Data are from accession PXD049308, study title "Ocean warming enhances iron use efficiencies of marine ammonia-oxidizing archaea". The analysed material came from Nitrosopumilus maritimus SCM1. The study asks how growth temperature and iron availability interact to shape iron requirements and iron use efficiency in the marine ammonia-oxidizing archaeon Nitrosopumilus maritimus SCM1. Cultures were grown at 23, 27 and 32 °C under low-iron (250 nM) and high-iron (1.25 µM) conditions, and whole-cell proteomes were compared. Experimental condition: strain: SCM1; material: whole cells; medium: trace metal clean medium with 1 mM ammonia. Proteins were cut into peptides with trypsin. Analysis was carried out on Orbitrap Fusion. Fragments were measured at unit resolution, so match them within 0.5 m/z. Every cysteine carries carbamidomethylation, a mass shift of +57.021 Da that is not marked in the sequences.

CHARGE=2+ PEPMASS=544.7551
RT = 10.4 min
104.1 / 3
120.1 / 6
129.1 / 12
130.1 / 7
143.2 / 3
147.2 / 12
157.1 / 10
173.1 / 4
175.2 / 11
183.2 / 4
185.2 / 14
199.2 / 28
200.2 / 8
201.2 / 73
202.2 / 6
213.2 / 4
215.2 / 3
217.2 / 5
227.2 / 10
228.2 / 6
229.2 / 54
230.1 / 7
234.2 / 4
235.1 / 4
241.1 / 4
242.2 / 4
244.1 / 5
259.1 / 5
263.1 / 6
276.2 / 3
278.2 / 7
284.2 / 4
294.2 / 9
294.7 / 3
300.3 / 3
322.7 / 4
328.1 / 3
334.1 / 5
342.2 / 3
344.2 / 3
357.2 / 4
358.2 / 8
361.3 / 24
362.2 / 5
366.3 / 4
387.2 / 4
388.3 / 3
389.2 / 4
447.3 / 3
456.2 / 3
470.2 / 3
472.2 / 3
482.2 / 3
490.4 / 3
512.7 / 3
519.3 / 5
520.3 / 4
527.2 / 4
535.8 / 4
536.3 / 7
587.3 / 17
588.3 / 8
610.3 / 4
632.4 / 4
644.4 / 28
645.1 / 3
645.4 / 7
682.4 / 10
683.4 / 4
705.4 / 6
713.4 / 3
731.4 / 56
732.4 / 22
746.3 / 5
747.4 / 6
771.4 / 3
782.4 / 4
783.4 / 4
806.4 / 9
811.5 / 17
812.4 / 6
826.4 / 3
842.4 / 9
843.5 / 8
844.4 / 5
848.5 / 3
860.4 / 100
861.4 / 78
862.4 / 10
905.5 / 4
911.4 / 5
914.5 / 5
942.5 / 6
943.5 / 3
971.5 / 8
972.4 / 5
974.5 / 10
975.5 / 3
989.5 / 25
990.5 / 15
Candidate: VEESGPEWR, probability 0.99
Monoisotopic mass: 1087.4934 Da; Mass error: +2.0 ppm; Explained intensity: 50%; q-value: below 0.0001; From protein: Transcription initiation factor IIB (tfb, A9A391); Location: 41-49; Protein's organism: Nitrosopumilus maritimus; Neutral mass: 1087.496 Da
Peak identities: y1-H2O 157.1; y1 175.2; a2 201.2; b2 229.2; y4++ 294.2; y2-NH3 344.2; b3 358.2; y2 361.3; y2 isotope 362.2; y3-H2O 472.2; y3 490.4; y4 587.3; y4 isotope 588.3; y5 644.4; y6-H2O 713.4; y6 731.4; y6 isotope 732.4; y7-H2O 842.4; y7 860.4; b8 914.5; y8-H2O 971.5; y8 989.5; y8 isotope 990.5